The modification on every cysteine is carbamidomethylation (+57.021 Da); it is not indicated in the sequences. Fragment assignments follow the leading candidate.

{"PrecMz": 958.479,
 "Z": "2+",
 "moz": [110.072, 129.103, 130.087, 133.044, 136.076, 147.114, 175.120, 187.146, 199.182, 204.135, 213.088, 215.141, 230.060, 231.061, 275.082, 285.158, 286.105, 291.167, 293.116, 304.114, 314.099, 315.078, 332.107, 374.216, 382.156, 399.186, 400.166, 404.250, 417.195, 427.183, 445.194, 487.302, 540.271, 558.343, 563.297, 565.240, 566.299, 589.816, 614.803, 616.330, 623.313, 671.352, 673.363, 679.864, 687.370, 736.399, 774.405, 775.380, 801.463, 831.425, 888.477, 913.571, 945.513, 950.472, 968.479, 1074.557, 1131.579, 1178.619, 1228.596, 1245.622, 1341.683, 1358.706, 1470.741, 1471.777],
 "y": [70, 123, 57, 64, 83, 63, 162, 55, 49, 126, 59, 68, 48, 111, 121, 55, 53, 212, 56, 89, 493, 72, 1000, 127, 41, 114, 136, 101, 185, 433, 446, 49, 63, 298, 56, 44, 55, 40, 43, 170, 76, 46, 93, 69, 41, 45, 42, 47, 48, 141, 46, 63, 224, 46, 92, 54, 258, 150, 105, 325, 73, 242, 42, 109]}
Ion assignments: 175.120 y1 | 187.146 TI-CO internal | 215.141 TI internal | 231.061 b2 | 285.158 LNG internal | 304.114 a3 | 314.099 b3-H2O | 332.107 b3 | 374.216 y3 | 427.183 b4-H2O | 445.194 b4 | 487.302 y4 | 540.271 b5-H2O | 558.343 y5 | 566.299 y11++ | 614.803 y12-NH3++ | 623.313 y12++ | 671.352 b6 | 673.363 y6 | 679.864 y13++ | 736.399 y14++ | 801.463 y7 | 888.477 y8 | 945.513 y9 | 1074.557 y10 | 1131.579 y11 | 1228.596 y12-NH3 | 1245.622 y12 | 1341.683 y13-NH3 | 1358.706 y13 | 1471.777 y14
Matches:
1) DDTIILNGEGSKDAIAQR (90%)
Modified residues: none
Molecular formula: C79H134N24O31
Calculated mass: 1914.9647 Da
Backbone bonds with an ion: 15 of 17
Protein's organism: Neurospora crassa
Precursor neutral mass: 1914.943 Da

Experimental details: This one is from Neurospora crassa. The study asks how Neurospora crassa changes protein phosphorylation in the first minutes after sensing plant cell wall-related sugars. Sucrose-grown wild-type mycelium was starved briefly, then shifted for 2 min to D-galacturonic acid plus L-rhamnose, D-glucose, D-xylose, cellobiose or glucomannodextrins, or kept for 1 h without carbon, with 4 biological replicates. Global proteome and IMAC-enriched phosphoproteome were measured label-free. Conditions of this sample: strain: FGSC 2489; genotype: wild type; medium: Vogel's salts, pre-grown on 2% sucrose; treatment: cellobiose; dose: 0.5%; time: 2 minute. enzyme=trypsin. The instrument used was Q Exactive.